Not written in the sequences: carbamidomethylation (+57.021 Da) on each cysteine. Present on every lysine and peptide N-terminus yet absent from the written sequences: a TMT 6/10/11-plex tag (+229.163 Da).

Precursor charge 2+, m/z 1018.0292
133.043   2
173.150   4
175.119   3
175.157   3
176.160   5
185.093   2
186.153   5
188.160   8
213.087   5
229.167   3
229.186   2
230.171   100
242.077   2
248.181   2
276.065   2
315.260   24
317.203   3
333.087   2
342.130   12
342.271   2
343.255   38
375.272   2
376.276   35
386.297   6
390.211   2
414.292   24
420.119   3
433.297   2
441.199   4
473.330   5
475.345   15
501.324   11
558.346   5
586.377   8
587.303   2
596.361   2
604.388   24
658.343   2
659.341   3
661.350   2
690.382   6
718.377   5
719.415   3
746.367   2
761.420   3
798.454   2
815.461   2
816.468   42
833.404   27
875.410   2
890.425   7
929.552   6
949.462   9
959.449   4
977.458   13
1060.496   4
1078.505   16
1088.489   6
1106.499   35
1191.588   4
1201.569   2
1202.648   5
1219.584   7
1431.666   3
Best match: LASGCDGSEIPDEVK (very high, 99%)
Modifications: only the fixed ones | Chemical formula: C80[13C]8H145N19[15N]2O31S | Backbone bonds with an ion: 14 of 14 | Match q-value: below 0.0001 | Protein: STE20/SPS1-related proline-alanine-rich protein kinase (Stk39, Q9Z1W9) | Order not shown by the fragments: none
Peak identities:
230.171 cleaved tag
816.468 y5
343.255 b1
376.276 y1
1106.499 b9
833.404 b6
414.292 b2
315.260 a1
604.388 y3
1078.505 a9
475.345 y2
977.458 b8
342.130 int(PDE)
501.324 b3
949.462 a8
586.377 y3-H2O
1219.584 b10
890.425 b7
690.382 a5
386.297 a2
929.552 y6
1088.489 b9-H2O
718.377 b5
558.346 b4
473.330 a3
1202.648 y9
213.087 int(PD)
1191.588 a10
441.199 int(PDEV)
959.449 b8-H2O
659.341 y10(2+)
719.415 y4
1431.666 b12
420.119 int(SGCD)
333.087 int(GCD)
798.454 y5-H2O
276.065 int(CD)
185.093 int(PD-CO)
1201.569 b10-H2O
133.043 C(cam) immonium

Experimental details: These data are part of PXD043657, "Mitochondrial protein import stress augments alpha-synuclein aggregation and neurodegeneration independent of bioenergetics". The sample material stems from Mus musculus. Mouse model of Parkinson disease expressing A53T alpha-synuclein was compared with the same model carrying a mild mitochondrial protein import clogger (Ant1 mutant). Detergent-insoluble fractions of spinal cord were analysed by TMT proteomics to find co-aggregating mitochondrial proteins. The sample: material: spinal cord, Triton X-100 insoluble fraction; extract: 0.5% Triton X-100 insoluble fraction. The digest was prepared with trypsin. Which instrument? Orbitrap Fusion Lumos.